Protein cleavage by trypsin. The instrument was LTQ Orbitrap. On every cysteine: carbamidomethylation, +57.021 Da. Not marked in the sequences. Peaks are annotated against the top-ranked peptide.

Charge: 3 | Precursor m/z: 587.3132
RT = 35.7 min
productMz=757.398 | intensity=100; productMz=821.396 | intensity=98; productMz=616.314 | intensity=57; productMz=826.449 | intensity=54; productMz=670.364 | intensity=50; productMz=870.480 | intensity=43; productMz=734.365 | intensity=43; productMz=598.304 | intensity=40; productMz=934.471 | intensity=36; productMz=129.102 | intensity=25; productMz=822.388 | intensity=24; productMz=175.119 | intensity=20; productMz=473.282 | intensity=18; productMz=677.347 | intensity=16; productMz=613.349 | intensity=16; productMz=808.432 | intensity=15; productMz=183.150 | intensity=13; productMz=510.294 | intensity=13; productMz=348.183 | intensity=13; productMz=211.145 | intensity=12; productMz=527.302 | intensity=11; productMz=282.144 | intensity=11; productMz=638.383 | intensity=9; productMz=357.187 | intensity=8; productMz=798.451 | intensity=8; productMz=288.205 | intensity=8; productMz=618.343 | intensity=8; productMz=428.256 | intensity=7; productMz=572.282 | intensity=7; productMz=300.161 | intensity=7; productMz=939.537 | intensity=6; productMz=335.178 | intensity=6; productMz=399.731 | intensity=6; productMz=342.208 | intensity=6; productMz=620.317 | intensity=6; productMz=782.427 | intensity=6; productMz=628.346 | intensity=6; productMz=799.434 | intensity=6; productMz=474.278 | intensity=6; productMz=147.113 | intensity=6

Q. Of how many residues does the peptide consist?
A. It has 17 residues.

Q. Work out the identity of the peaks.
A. [(175.119, "y1"), (183.150, "PI-CO internal"), (211.145, "PI internal"), (288.205, "y2"), (348.183, "b7-H2O++"), (357.187, "b7++"), (473.282, "y4"), (510.294, "PTTPI internal"), (598.304, "b6-H2O"), (616.314, "b6"), (620.317, "y5"), (670.364, "y7-CH4SO"), (677.347, "y6"), (734.365, "y7"), (757.398, "y8-CH4SO"), (798.451, "a8"), (808.432, "b8-H2O"), (821.396, "y8"), (826.449, "b8"), (870.480, "y9-CH4SO"), (934.471, "y9"), (939.537, "b9")]

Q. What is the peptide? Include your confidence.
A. GMKPTTPIISGGM[Oxidation]NALR
ID confidence: high, 99%
Close rivals: -

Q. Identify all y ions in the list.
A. y1, y2, y4, y5, y6, y7, y8 and y9.

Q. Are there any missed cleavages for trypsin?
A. It has none.

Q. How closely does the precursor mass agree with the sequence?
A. Compared with the calculated m/z (587.3113), the error amounts to +3.2 ppm.

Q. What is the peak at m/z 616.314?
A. m/z 616.314, ion b6, the first 6 residues (GMKPTT), charge 1+.